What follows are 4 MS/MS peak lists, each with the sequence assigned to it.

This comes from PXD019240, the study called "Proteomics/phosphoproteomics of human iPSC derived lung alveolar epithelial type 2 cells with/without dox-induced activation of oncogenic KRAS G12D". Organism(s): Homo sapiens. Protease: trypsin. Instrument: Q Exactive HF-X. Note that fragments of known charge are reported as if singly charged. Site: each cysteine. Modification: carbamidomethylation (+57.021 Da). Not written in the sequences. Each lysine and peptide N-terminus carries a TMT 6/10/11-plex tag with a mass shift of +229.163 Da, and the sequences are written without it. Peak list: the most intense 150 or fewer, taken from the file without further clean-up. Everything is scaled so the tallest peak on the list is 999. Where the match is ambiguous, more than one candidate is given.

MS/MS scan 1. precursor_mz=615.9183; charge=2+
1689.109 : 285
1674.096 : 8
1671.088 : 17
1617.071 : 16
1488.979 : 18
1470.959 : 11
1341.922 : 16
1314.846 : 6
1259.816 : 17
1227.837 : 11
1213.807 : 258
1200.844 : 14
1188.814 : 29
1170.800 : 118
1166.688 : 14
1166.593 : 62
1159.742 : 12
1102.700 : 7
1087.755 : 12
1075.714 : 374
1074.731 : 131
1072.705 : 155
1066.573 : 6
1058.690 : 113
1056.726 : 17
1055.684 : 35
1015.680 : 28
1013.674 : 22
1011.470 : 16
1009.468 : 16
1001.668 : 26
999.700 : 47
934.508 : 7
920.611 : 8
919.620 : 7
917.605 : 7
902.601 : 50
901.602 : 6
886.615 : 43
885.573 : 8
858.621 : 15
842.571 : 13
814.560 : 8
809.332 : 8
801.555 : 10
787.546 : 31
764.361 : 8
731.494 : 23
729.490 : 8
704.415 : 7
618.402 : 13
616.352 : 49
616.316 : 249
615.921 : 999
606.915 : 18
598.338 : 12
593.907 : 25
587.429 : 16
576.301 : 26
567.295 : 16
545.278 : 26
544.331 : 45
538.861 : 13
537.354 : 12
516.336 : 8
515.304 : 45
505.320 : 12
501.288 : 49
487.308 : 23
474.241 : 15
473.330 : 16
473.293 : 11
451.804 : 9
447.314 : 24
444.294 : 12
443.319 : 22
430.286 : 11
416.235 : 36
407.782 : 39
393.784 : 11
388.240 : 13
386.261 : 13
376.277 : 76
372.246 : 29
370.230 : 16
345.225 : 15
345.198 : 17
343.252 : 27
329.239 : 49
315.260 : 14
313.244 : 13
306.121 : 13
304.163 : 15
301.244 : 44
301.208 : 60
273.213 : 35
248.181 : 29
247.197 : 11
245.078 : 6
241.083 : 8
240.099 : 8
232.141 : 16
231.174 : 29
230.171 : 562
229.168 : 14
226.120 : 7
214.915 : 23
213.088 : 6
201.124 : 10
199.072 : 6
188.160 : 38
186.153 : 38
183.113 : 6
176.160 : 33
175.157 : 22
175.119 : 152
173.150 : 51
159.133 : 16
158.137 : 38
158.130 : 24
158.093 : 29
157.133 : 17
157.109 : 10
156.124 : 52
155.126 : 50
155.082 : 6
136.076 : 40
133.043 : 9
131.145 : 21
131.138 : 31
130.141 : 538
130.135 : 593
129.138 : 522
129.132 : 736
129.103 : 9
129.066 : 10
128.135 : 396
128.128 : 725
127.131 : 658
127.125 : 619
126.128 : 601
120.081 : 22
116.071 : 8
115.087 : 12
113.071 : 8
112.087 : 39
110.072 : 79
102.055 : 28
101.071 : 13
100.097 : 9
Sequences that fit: {"VTKVLGR": "probable, 90%"}
Explained peaks: p++ 615.921, reporter 129.132, reporter 128.128, reporter 127.131, reporter 127.125, reporter 126.128, reporter 130.135, tag ion 230.171, reporter 130.141, reporter 129.138, reporter 128.135, y1 175.119, y6 902.601, b1 329.239, b5 999.700, a1 301.244, b4 886.615, Imm-R-NH3 112.087, reporter 131.138, b3 787.546, tag ion isotope 231.174, y1-NH3 158.093, reporter 131.145, p-H2O++ 606.915, b6 1056.726, y2 232.141, a4 858.621, y3 345.225, y4 444.294, b2 430.286, y1-H2O 157.109, y5 801.555, y6++ 451.804, y6-NH3 885.573

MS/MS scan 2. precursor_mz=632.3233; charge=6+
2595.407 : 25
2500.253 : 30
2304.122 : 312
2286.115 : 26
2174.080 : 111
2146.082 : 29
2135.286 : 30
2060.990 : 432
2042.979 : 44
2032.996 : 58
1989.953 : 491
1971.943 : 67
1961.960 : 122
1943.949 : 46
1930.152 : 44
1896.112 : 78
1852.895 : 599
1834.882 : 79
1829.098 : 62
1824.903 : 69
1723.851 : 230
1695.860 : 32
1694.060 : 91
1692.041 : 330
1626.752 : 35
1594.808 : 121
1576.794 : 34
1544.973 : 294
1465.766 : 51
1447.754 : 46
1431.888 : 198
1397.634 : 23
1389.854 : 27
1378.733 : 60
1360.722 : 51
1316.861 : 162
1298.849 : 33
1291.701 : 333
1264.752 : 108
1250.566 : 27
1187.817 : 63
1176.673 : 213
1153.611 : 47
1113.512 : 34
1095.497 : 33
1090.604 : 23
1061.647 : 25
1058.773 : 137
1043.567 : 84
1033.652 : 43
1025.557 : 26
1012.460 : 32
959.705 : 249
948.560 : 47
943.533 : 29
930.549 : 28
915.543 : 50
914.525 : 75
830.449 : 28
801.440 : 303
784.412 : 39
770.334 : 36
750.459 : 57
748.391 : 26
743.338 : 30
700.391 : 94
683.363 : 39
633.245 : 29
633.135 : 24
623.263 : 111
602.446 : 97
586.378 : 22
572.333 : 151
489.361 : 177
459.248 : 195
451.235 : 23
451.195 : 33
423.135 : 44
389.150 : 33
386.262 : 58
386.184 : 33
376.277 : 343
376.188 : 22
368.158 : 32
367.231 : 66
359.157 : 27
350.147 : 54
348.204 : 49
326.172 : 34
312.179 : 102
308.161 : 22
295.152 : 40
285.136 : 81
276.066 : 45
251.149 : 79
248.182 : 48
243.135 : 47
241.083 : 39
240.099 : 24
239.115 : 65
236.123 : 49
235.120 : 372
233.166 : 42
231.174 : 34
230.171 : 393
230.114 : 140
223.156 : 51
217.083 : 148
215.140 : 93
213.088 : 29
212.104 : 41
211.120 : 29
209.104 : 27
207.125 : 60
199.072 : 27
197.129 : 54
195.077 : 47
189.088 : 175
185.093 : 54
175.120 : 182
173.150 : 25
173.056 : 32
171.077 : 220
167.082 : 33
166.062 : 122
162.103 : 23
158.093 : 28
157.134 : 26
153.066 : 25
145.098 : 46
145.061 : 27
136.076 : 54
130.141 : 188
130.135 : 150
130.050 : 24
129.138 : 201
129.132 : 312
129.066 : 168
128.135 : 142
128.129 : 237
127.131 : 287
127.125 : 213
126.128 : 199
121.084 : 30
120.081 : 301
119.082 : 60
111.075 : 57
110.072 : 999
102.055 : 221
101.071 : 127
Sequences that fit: {"HLNRPTLDDSSEEEHAIEITTQEITQLFHR": "secure, 99%"}
Explained peaks: Imm-H 110.072, b14 1852.895, b15 1989.953, b16 2060.990, tag ion 230.171, b9 1291.701, reporter 129.132, y6 801.440, Imm-F 120.081, reporter 127.131, reporter 128.129, b13 1723.851, Imm-E 102.055, b8 1176.673, reporter 127.125, reporter 129.138, reporter 126.128, y3 459.248, reporter 130.141, y1 175.120, internal SE-CO 189.088, y4 572.333, reporter 130.135, internal SE 217.083, reporter 128.135, internal TQ 230.114, Imm-Q 101.071, a15 1961.960, b12 1594.808, b17 2174.080, y2 312.179, y5 700.391, internal TL 215.140, y8 1043.567, internal FH 285.136, b14-H2O 1834.882, y7 914.525, a14 1824.903, b15-H2O 1971.943, b1 367.231, b10 1378.733, a16 2032.996, b4 750.459, Imm-H isotope 111.075, internal TL-H2O 197.129, b10-H2O 1360.722, b11 1465.766, internal IE 243.135, y9-H2O 1153.611, b6 948.560, b11-H2O 1447.754, b16-H2O 2042.979, a7 1033.652, internal TQ-H2O 212.104, y2-NH3 295.152, y6-NH3 784.412, y5-NH3 683.363, tag ion isotope 231.174, b12-H2O 1576.794, a13 1695.860, Imm-F isotope 121.084, a17 2146.082, b6-H2O 930.549, y1-NH3 158.093, internal TQE 359.157, internal HA 209.104, internal SE-H2O 199.072, y8-H2O 1025.557, b7 1061.647, internal EHAI 451.235

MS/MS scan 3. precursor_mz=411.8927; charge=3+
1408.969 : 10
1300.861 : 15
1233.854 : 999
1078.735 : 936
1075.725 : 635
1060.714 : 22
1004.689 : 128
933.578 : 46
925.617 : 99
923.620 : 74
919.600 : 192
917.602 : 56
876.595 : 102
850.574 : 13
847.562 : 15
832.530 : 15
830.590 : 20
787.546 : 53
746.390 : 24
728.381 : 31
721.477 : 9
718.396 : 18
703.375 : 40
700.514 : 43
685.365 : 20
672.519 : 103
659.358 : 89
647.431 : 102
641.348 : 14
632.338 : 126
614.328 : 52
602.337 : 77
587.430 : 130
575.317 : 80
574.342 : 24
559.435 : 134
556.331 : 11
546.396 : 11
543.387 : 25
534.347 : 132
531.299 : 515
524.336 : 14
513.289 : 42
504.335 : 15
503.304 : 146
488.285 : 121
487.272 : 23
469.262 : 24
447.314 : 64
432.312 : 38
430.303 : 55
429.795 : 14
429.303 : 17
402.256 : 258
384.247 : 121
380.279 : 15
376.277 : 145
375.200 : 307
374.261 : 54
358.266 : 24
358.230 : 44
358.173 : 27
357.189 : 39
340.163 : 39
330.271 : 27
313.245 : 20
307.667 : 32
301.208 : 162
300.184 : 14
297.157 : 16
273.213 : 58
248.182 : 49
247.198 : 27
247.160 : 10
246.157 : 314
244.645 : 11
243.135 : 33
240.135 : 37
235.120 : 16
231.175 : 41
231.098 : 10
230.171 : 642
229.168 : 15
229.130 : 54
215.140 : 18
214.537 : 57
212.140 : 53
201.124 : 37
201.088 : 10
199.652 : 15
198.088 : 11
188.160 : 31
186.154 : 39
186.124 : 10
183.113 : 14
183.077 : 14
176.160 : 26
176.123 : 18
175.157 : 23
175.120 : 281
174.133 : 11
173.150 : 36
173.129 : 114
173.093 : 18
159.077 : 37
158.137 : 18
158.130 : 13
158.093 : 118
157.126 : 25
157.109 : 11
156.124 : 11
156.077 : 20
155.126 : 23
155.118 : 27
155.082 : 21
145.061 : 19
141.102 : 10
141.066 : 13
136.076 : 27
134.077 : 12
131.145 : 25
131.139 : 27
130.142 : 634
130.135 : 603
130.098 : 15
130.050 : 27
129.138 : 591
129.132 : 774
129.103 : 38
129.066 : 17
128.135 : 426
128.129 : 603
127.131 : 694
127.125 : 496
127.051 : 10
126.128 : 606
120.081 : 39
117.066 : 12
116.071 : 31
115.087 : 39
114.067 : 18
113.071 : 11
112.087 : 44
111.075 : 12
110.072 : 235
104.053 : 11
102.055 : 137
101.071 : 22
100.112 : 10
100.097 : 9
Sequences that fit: {"ATEAGSLEAR": "secure, 99%"}
Explained peaks: reporter 129.132, reporter 127.131, tag ion 230.171, reporter 130.142, reporter 126.128, reporter 128.129, reporter 130.135, reporter 129.138, b3 531.299, reporter 127.125, reporter 128.135, y2 246.157, y3 375.200, y1 175.120, b2 402.256, b1 301.208, a3 503.304, Imm-E 102.055, y6 632.338, b2-H2O 384.247, y4 488.285, y1-NH3 158.093, b5 659.358, y5 575.317, b4 602.337, a1 273.213, y2-NH3 229.130, a2 374.261, y6-H2O 614.328, Imm-R-NH3 112.087, b3-H2O 513.289, tag ion isotope 231.175, y7 703.375, y3-H2O 357.189, y6-H2O++ 307.667, b6-H2O 728.381, reporter 131.139, y3-NH3 358.173, reporter 131.145, b6 746.390, a4 574.342, y7-H2O 685.365, a6 718.396, y1 isotope 176.123, b5-H2O 641.348, y4++ 244.645, y1-H2O 157.109, y2 isotope 247.160

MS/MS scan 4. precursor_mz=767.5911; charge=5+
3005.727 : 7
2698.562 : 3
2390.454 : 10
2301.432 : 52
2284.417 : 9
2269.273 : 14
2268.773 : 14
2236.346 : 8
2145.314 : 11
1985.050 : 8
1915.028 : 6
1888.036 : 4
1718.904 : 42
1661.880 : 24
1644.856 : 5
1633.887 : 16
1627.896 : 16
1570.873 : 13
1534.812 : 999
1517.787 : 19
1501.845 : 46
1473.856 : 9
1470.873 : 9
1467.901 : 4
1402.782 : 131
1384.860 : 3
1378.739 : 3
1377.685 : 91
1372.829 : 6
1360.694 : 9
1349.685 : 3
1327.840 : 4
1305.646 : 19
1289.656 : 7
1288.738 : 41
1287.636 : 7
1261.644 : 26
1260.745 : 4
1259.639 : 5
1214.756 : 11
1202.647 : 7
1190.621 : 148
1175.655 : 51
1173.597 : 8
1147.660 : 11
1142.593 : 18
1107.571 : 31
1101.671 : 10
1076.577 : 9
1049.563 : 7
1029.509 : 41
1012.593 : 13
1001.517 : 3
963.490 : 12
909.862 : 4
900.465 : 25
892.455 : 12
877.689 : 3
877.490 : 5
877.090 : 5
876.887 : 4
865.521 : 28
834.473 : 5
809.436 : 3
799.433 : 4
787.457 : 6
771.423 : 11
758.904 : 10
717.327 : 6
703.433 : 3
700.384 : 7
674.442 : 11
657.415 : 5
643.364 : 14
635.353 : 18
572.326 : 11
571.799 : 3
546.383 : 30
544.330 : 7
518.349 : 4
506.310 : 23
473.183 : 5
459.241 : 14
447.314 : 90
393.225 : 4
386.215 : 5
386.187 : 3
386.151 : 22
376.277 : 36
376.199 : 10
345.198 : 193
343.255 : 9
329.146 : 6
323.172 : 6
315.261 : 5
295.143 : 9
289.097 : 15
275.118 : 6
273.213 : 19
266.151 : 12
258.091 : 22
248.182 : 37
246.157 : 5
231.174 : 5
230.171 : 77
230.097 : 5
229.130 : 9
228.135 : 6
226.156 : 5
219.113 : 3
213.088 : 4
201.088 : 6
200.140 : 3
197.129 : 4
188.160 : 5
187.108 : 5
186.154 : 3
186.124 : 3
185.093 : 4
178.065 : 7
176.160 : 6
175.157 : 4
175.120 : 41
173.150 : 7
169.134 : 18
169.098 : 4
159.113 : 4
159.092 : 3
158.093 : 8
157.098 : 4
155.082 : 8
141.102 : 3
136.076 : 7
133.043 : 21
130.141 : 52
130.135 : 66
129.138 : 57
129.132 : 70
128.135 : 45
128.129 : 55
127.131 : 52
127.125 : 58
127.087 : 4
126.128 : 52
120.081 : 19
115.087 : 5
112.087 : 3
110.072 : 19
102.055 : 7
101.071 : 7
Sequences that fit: {"KYDFYINVCGPVSVSPCQPDSGACQVAK": "probable, 90%"}
Explained peaks: b7 1402.782, y2 447.314, tag ion 230.171, reporter 129.132, reporter 130.135, reporter 127.125, reporter 129.138, reporter 128.129, reporter 126.128, reporter 127.131, reporter 130.141, b5 1175.655, b8 1501.845, reporter 128.135, b10 1718.904, b6 1288.738, y1 376.277, y3 546.383, b3 865.521, y10 1261.644, b9 1661.880, internal PCQ 386.151, Imm-C(cam) 133.043, Imm-F 120.081, a9 1633.887, internal GAC 289.097, b4 1012.593, y4 674.442, a5 1147.660, a8 1473.856, Imm-Y 136.076, Imm-Q 101.071, y8 1049.563, b12 1915.028, y5 834.473, y4-NH3 657.415, tag ion isotope 231.174, internal SPCQ 473.183, b9-NH3 1644.856, a6 1260.745